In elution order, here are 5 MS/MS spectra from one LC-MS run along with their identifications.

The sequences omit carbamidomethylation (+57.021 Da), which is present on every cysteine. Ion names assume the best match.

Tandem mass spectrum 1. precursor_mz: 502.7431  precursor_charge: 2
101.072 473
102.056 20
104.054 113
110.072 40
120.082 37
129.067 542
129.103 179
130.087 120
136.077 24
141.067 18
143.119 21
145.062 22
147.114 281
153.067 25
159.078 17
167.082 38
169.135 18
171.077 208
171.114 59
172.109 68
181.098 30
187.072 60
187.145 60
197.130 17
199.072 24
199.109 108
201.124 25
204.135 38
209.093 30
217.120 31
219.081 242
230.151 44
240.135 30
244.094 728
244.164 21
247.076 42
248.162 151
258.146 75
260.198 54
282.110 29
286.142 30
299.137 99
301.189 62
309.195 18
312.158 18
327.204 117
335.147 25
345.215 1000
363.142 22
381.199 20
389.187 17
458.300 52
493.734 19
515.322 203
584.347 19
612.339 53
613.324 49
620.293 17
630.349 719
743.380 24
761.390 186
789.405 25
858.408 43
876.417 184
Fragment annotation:
* 147.114 = y1
* 248.162 = y2
* 345.215 = y3
* 458.300 = y4
* 515.322 = y5
* 630.349 = y6
* 761.390 = y7
* 381.199 = y7++
* 876.417 = y8
* 129.067 = b2
* 244.094 = b3
* 129.103 = y1-H2O
* 130.087 = y1-NH3
* 230.151 = y2-H2O
* 327.204 = y3-H2O
* 612.339 = y6-H2O
* 613.324 = y6-NH3
* 743.380 = y7-H2O
* 858.408 = y8-H2O
* 101.072 = a2
* 493.734 = precursor-H2O++
* 143.119 = int(GL-CO)
* 159.078 = int(AD-CO)
* 171.114 = int(GL)
* 181.098 = int(PT-H2O)
* 187.072 = int(AD)
* 199.109 = int(PT)
* 219.081 = int(DM-CO)
* 247.076 = int(DM)
* 286.142 = int(N[Deamidated]GL)
* 104.054 = immonium M
Best hit: GADMN[Deamidated]GLPTK (confidence 99%)
Matched intensity: 82%
Protein's organism: Homo sapiens
Measured neutral mass: 1003.472 Da

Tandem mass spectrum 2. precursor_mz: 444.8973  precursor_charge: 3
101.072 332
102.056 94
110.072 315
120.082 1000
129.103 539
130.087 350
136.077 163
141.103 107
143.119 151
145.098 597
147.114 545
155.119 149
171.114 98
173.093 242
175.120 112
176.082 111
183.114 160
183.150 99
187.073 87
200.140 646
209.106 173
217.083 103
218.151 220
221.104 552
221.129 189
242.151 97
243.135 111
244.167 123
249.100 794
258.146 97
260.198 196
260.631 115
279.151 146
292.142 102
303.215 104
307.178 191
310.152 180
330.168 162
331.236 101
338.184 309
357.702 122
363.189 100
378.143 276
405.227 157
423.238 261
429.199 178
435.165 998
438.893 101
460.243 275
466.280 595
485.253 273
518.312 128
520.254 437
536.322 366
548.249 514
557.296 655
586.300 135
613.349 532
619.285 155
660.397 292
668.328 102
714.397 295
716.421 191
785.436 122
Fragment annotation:
* 147.114 = y1
* 303.215 = y2
* 466.280 = y3
* 613.349 = y4
* 307.178 = y4++
* 714.397 = y5
* 357.702 = y5++
* 785.436 = y6
* 249.100 = b2
* 378.143 = b3
* 435.165 = b4
* 548.249 = b5
* 619.285 = b6
* 129.103 = y1-H2O
* 130.087 = y1-NH3
* 221.104 = a2
* 520.254 = a5
* 438.893 = precursor-H2O+++
* 143.119 = int(GL-CO)
* 145.098 = int(AT-CO)
* 171.114 = int(GL)
* 173.093 = int(AT)
* 187.073 = int(EG)
* 242.151 = int(GLA)
* 101.072 = immonium Q
* 102.056 = immonium E
* 110.072 = immonium H
* 120.082 = immonium F
* 136.077 = immonium Y
Best hit: [Gln->pyro-Glu]-QHEGLATFYRK (confidence 99%)
Matched intensity: 60%
Protein's organism: Homo sapiens
Measured neutral mass: 1331.670 Da

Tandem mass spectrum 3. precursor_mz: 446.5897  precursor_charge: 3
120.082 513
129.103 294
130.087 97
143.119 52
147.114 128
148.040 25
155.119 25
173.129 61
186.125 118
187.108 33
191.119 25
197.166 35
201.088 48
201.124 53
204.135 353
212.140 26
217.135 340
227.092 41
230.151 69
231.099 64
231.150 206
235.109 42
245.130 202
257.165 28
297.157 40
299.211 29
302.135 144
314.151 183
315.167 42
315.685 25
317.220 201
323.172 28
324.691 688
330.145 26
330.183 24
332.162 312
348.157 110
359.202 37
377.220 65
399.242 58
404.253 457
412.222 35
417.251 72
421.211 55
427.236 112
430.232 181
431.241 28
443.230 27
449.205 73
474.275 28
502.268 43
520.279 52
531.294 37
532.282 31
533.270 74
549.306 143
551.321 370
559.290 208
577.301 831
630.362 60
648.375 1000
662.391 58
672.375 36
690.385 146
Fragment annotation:
* 147.114 = y1
* 204.135 = y2
* 317.220 = y3
* 404.253 = y4
* 551.321 = y5
* 648.375 = y6
* 324.691 = y6++
* 230.151 = b2
* 430.232 = b4
* 577.301 = b5
* 690.385 = b6
* 129.103 = y1-H2O
* 130.087 = y1-NH3
* 186.125 = y2-H2O
* 187.108 = y2-NH3
* 299.211 = y3-H2O
* 630.362 = y6-H2O
* 315.685 = y6-H2O++
* 212.140 = b2-H2O
* 412.222 = b4-H2O
* 559.290 = b5-H2O
* 672.375 = b6-H2O
* 502.268 = b9-H2O++
* 549.306 = a5
* 662.391 = a6
* 173.129 = int(SL-CO)
* 201.088 = int(EA)
* 201.124 = int(SL)
* 217.135 = int(PF-CO)
* 231.099 = int(TE)
* 235.109 = int(FS)
* 245.130 = int(PF)
* 302.135 = int(TEA)
* 314.151 = int(PFS-H2O)
* 330.145 = int(EAF-H2O)
* 332.162 = int(PFS)
* 348.157 = int(EAF)
* 449.205 = int(TEAF)
* 120.082 = immonium F
Best hit: KTEAFIPFSLGK (confidence 99%)
Matched intensity: 86%
Protein's organism: Homo sapiens
Measured neutral mass: 1336.747 Da

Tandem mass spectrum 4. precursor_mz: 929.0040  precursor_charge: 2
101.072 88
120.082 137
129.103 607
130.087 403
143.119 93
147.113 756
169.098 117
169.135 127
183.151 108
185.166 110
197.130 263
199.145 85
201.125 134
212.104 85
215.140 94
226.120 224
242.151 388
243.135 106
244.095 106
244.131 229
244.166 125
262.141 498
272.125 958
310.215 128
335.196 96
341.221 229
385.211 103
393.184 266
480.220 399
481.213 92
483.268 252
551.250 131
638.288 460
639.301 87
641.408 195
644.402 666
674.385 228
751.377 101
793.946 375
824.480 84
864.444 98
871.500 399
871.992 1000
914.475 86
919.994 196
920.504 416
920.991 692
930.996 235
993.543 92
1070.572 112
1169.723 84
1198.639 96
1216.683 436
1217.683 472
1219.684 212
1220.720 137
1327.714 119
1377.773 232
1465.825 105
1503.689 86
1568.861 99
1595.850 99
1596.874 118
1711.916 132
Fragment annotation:
* 147.113 = y1
* 262.141 = y2
* 393.184 = y3
* 480.220 = y4
* 551.250 = y5
* 638.288 = y6
* 751.377 = y7
* 864.444 = y8
* 1216.683 = y11
* 871.500 = y16++
* 272.125 = b3
* 385.211 = b4
* 993.543 = b9
* 1377.773 = b13
* 1595.850 = b15
* 129.103 = y1-H2O
* 130.087 = y1-NH3
* 1198.639 = y11-H2O
* 1327.714 = y12-NH3
* 1568.861 = y14-NH3
* 244.131 = a3
* 919.994 = precursor-H2O++
* 920.504 = precursor-NH3++
* 169.135 = int(PV-CO)
* 197.130 = int(PV)
* 201.125 = int(LS)
* 226.120 = int(QP)
* 242.151 = int(LQ)
* 341.221 = int(VLQ)
* 101.072 = immonium Q
* 1217.683 = y11 13C
Best hit: DGVLQQPVRLLSASMDK (confidence 99%)
Matched intensity: 59%
Protein's organism: Homo sapiens
Measured neutral mass: 1855.993 Da

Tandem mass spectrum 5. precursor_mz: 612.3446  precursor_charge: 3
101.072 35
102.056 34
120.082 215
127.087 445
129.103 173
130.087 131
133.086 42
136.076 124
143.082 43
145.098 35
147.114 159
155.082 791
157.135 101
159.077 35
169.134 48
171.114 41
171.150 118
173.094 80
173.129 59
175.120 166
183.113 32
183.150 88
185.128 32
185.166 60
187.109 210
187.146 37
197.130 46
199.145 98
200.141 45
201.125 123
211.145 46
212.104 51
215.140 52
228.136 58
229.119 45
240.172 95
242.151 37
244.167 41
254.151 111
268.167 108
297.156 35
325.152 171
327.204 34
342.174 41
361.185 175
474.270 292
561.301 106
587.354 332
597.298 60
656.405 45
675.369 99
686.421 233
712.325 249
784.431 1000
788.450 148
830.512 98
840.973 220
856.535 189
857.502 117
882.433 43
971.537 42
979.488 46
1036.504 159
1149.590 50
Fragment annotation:
* 175.120 = y1
* 361.185 = y3
* 474.270 = y4
* 587.354 = y5
* 686.421 = y6
* 856.535 = y8
* 784.431 = y14++
* 840.973 = y15++
* 155.082 = b2
* 268.167 = b3
* 979.488 = b9
* 1036.504 = b10
* 1149.590 = b11
* 127.087 = a2
* 240.172 = a3
* 171.114 = int(GI)
* 183.150 = int(PL-CO)
* 211.145 = int(PL)
* 597.298 = int(PLRDD)
* 712.325 = int(PLRDDN[Deamidated])
* 102.056 = immonium E
Best hit: GPLPLRDDN[Deamidated]GIVLLGER (confidence 99%)
Matched intensity: 58%
Protein's organism: Homo sapiens
Measured neutral mass: 1834.012 Da

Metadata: The sample was obtained from Homo sapiens. Sample conditions: method: Q Exactive, LC-MS/MS. Proteins were proteolysed with trypsin. Fragmentation was done with HCD.